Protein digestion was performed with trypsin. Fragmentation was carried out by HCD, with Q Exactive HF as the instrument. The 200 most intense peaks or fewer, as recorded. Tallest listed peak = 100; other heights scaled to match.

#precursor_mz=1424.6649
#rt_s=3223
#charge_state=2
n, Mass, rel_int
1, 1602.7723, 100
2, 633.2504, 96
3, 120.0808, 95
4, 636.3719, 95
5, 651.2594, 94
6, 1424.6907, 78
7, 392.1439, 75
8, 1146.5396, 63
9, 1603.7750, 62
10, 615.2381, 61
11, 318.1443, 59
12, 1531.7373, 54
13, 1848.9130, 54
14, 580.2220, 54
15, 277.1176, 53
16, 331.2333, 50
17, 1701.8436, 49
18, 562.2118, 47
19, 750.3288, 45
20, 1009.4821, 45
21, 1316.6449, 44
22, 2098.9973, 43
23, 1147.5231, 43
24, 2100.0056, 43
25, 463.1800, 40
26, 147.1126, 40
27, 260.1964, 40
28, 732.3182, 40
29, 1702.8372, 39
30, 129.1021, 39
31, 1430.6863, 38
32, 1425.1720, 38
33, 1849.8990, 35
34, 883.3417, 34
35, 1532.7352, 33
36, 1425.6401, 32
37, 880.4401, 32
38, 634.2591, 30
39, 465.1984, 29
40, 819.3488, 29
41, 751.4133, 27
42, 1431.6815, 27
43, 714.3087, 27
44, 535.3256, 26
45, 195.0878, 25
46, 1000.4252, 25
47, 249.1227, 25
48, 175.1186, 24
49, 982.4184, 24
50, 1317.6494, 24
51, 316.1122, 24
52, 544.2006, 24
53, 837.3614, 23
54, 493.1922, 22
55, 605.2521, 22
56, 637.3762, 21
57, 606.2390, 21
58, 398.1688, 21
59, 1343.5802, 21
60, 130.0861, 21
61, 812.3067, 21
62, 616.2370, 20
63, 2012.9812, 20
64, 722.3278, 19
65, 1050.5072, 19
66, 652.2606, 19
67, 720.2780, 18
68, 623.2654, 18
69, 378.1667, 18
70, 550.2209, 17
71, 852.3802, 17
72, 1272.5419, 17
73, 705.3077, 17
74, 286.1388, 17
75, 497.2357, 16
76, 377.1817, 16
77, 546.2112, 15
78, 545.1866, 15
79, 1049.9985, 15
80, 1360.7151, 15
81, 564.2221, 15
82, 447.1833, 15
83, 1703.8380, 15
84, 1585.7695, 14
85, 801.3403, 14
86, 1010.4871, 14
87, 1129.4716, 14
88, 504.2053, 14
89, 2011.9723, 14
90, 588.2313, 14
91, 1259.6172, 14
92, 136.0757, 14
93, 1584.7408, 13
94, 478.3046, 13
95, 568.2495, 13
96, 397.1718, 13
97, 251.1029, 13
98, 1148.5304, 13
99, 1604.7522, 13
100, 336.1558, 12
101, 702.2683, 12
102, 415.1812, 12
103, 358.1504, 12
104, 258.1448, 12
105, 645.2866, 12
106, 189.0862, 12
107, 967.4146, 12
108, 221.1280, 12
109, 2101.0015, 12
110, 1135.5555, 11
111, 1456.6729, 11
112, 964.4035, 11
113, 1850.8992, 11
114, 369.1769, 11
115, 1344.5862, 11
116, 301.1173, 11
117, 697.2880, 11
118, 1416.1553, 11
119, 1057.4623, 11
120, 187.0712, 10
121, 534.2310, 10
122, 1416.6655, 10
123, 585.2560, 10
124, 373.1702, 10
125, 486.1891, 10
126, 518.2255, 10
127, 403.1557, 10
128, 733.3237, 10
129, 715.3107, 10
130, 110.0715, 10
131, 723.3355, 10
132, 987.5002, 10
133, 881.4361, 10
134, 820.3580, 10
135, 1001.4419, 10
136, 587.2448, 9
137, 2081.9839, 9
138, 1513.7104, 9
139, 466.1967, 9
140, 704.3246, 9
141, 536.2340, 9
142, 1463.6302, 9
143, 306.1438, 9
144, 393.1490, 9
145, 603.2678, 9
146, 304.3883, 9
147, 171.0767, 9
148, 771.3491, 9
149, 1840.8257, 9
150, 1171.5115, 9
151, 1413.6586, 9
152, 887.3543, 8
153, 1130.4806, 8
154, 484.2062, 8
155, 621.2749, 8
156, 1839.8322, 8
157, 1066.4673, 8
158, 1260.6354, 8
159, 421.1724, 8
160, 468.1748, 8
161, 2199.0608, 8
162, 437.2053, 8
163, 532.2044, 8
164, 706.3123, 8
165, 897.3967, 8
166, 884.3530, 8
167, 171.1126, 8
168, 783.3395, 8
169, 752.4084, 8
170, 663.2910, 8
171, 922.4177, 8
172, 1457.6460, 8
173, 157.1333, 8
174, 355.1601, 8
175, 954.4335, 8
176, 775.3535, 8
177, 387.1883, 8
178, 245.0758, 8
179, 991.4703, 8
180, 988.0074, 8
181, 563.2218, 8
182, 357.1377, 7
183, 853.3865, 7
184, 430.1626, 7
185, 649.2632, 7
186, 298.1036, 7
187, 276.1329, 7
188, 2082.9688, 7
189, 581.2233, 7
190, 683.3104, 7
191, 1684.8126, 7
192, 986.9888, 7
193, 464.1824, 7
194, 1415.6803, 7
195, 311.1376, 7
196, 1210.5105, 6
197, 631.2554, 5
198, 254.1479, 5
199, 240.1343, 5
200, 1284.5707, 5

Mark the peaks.
147.1126 y1, 260.1964 y2, 331.2333 y3, 478.3046 y4, 535.3256 y5, 636.3719 y6, 880.4401 y8, 1009.4821 y9, 1146.5396 y10, 1259.6172 y11, 1316.6449 y12, 1430.6863 y13, 1531.7373 y14, 1602.7723 y15, 1701.8436 y16, 1848.9130 y17, 2011.9723 y18, 2098.9973 y19, 1049.9985 y19^2, 189.0862 b2, 336.1558 b3, 465.1984 b4, 580.2220 b5, 651.2594 b6, 750.3288 b7, 837.3614 b8, 1000.4252 b9, 129.1021 y1-18, 130.0861 y1-17, 991.4703 y9-18, 1413.6586 y13-17, 2081.9839 y19-17, 171.0767 b2-18, 318.1443 b3-18, 447.1833 b4-18, 562.2118 b5-18, 633.2504 b6-18, 732.3182 b7-18, 819.3488 b8-18, 982.4184 b9-18, 1129.4716 b10-18, 437.2053 a4, 623.2654 a6, 1416.1553 parent-17^2, 171.1126 internal AV, 187.0712 internal DA, 221.1280 internal TF-28, 240.1343 internal AVS-18, 245.0758 internal ED, 249.1227 internal TF, 251.1029 internal SY, 258.1448 internal AVS, 276.1329 internal GFA, 277.1176 internal FE, 286.1388 internal DAV, 298.1036 internal EDA-18, 306.1438 internal TGF, 311.1376 internal YF, 316.1122 internal EDA, 373.1702 internal DAVS, 377.1817 internal TGFA, 378.1667 internal TFE, 392.1439 internal FED, 398.1688 internal SYF, 415.1812 internal EDAV, 421.1724 internal DTGF, 463.1800 internal FEDA, 493.1922 internal TFED, 497.2357 internal VSYF, 110.0715 H immonium, 120.0808 F immonium, 136.0757 Y immonium, 393.1490 internal FED 13C, 464.1824 internal FEDA 13C, 581.2233 b5 13C, 634.2591 b6-18 13C, 637.3762 y6 13C, 652.2606 b6 13C, 733.3237 b7-18 13C, 820.3580 b8-18 13C, 881.4361 y8 13C, 1010.4871 y9 13C, 1050.5072 y19^2 13C, 1130.4806 b10-18 13C, 1317.6494 y12 13C, 1416.6655 parent-17^2 13C, 1431.6815 y13 13C, 1532.7352 y14 13C, 1603.7750 y15 13C, 1702.8372 y16 13C, 1703.8380 y16 13C2, 2012.9812 y18 13C, 2100.0056 y19 13C, 2101.0015 y19 13C2

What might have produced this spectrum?
STFEDAVSYFVATNGLHEEDTGFAIK (0.99)

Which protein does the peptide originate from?
Phosphoribosyl-AMP cyclohydrolase (PCOR1329_LOCUS51510, A0ABN9UTQ5, Prorocentrum cordatum), residues 93 to 118.

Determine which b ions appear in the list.
b2, b3, b4, b5, b6, b7, b8 and b9.

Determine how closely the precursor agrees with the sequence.
Computed m/z 1424.6692, giving -3.0 ppm error.